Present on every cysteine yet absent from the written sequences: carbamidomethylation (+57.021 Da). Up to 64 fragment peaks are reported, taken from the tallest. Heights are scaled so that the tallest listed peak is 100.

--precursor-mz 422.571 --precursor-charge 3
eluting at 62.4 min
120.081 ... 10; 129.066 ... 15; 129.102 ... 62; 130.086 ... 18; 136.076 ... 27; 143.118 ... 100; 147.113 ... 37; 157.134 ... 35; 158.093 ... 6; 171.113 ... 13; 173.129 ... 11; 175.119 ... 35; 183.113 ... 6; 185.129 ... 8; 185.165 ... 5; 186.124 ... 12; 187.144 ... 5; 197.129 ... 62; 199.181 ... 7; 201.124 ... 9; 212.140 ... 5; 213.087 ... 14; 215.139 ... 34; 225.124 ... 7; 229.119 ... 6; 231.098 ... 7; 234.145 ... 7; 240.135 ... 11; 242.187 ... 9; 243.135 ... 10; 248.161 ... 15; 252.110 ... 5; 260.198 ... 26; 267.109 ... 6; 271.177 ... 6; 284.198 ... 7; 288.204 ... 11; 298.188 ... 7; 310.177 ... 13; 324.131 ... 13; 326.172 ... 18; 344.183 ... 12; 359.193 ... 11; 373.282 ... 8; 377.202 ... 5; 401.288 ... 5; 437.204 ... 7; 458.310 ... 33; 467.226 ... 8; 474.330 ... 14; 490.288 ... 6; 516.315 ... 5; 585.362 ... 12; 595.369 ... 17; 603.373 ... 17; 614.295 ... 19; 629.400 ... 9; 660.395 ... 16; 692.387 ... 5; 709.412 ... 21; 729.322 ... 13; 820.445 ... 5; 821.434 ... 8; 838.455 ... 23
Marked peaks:
  175.119 y1 +R
  288.204 y2 +I
  401.288 y3 +L
  458.310 y4 +G
  595.369 y5 +H
  298.188 y5++
  709.412 y6 +N
  838.455 y7 +E
  171.113 b2 +GI
  158.093 y1-NH3
  271.177 y2-NH3
  692.387 y6-NH3
  820.445 y7-H2O
  821.434 y7-NH3
  143.118 a2
  284.198 internal GLI
Top hit: GIGSIENHGLIR, probability 0.99
Intensity explained: 30%; Bonds covered: 8 of 11; Source protein: Autotransporter beta-domain protein (HMPREF0397_1283, D5RDJ8); Position in protein: 1715-1726; Measured neutral mass: 1264.691 Da; Order not fixed by the main ion series: G1-I2, G3-I5

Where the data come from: The material is from Fusobacterium nucleatum subsp. nucleatum ATCC 23726. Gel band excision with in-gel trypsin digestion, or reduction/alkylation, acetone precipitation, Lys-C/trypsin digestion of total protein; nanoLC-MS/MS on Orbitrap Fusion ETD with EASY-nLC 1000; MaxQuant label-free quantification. Sample details: strain: ATCC 23726; material: cells; genome: NZ_CP028109.1. The enzyme used for digestion was trypsin. Instrument and fragmentation method: Orbitrap Fusion, HCD.